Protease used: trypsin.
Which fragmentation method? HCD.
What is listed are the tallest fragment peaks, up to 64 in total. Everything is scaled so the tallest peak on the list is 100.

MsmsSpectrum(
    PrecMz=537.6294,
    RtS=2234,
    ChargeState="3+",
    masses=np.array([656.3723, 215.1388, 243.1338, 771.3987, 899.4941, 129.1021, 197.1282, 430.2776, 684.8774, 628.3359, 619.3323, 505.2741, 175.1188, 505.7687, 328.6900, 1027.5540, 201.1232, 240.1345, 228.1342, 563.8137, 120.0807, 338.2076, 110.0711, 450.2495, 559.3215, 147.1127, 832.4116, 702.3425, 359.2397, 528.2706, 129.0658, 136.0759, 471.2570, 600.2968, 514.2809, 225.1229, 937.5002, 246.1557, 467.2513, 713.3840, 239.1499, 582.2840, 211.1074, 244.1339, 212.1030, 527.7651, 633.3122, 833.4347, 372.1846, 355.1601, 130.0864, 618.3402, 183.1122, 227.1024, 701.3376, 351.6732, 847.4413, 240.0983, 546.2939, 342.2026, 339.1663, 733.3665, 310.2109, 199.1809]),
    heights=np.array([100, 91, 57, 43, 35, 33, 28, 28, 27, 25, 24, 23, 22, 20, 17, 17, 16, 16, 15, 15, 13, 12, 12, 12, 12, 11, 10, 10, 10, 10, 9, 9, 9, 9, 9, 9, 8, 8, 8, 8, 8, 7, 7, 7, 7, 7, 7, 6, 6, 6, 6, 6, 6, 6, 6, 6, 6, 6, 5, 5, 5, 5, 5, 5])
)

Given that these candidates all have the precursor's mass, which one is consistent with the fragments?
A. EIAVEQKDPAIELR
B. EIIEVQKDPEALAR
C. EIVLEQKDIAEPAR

B; EIIEVQKDPEALAR. The b and y ions that match come to 4 for A, 16 for B and 12 for C.

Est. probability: 99%
Peak assignments:
ion	m/z
y1	175.1188
a2	215.1388
b2-H2O	225.1229
PE internal	227.1024
VQ internal	228.1342
b2	243.1338
y2	246.1557
y6++	328.6900
b3-H2O	338.2076
IEV internal	342.2026
y3	359.2397
QKD internal	372.1846
y4	430.2776
y8++	450.2495
b4-H2O	467.2513
VQKD internal	471.2570
y9-H2O++	505.2741
y9-NH3++	505.7687
y9++	514.2809
y5	559.3215
y10++	563.8137
y11-H2O++	619.3323
y11++	628.3359
y6	656.3723
y12++	684.8774
y7	771.3987
y8	899.4941
b8-H2O	937.5002
y9	1027.5540